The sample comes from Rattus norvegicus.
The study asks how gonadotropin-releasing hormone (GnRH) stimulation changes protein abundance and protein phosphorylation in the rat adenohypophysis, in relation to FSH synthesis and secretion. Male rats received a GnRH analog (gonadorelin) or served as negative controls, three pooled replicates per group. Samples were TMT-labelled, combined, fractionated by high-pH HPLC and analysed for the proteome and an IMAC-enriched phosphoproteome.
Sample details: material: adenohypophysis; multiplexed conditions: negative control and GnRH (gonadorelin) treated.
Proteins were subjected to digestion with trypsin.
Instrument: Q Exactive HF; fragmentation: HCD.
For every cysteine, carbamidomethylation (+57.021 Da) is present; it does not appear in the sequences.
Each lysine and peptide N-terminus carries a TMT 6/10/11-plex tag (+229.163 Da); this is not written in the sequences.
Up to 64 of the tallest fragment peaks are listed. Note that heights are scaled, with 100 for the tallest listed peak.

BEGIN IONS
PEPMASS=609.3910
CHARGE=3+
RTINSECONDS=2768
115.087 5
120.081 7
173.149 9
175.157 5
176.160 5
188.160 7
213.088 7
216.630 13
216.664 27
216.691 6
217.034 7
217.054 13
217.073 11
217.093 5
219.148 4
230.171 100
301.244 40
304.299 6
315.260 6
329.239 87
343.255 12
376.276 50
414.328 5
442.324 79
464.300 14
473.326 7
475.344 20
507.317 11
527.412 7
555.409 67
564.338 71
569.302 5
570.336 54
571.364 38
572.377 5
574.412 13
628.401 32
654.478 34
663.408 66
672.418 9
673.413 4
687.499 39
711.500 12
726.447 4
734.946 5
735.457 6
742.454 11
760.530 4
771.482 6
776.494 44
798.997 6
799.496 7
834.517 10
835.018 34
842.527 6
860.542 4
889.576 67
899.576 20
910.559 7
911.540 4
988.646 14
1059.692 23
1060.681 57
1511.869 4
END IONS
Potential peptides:
#1 LLDTVRPDIVVK [99%]
Mods: only the fixed ones
Elemental formula: C78[13C]8H150N18[15N]2O22
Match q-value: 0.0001
Protein's organism: Rattus norvegicus
Order not shown by the fragments: L2-D3, P7-D8
Matched peaks:
  230.171 tag ion
  315.260 a1
  343.255 b1
  376.276 y1
  464.300 b6²⁺
  475.344 y2
  570.336 b8²⁺
  571.364 b3
  574.412 y3
  628.401 y9²⁺
  672.418 b4
  687.499 y4
  742.454 y11²⁺
  771.482 b5
  899.576 y6
  910.559 b6-NH3
Another precursor seems to contribute: VLIVGMK, charge 2, m/z 609.41; its peaks: b2 442.324, y2 507.317, b3 555.409, y3 564.338, b4 654.478, y4 663.408, b5 711.500, y5 776.494, y6 889.576